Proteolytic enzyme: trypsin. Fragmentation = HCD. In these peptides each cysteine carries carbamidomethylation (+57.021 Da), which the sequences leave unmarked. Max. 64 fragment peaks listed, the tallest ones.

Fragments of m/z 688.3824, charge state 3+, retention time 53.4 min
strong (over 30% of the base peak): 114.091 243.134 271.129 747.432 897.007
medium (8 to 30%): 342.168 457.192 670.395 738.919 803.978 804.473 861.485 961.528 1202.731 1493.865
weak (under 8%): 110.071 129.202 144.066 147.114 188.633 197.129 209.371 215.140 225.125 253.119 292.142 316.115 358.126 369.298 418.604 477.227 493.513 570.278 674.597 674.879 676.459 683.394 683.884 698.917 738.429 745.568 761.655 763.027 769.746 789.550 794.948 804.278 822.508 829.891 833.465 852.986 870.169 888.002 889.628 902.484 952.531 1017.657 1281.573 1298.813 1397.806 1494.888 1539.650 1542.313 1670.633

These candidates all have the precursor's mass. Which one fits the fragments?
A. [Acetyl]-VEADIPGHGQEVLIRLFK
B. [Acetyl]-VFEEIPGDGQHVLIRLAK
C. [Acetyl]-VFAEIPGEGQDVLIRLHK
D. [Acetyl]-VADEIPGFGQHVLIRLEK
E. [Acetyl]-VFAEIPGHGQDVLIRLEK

Candidate A, [Acetyl]-VEADIPGHGQEVLIRLFK. Matched b and y ion counts: 16 for A, 3 for B, 3 for C, 9 for D and 3 for E.

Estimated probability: 99%
Ions assigned: imm(H) 110.071 | a1 114.091 | y1 147.114 | a2 243.134 | b2-H2O 253.119 | b2 271.129 | int. PGH 292.142 | int. EAD 316.115 | b3 342.168 | b4 457.192 | b5 570.278 | y11++ 670.395 | y5 676.459 | y12++ 698.917 | y13-H2O++ 738.429 | y13-NH3++ 738.919 | y13++ 747.432 | y14++ 803.978 | y14++ 13C 804.473 | y15-NH3++ 852.986 | y15++ 861.485 | y16-H2O++ 888.002 | y16++ 897.007 | y17-H2O++ 952.531 | y17++ 961.528 | y8 1017.657 | y10 1202.731 | y13 1493.865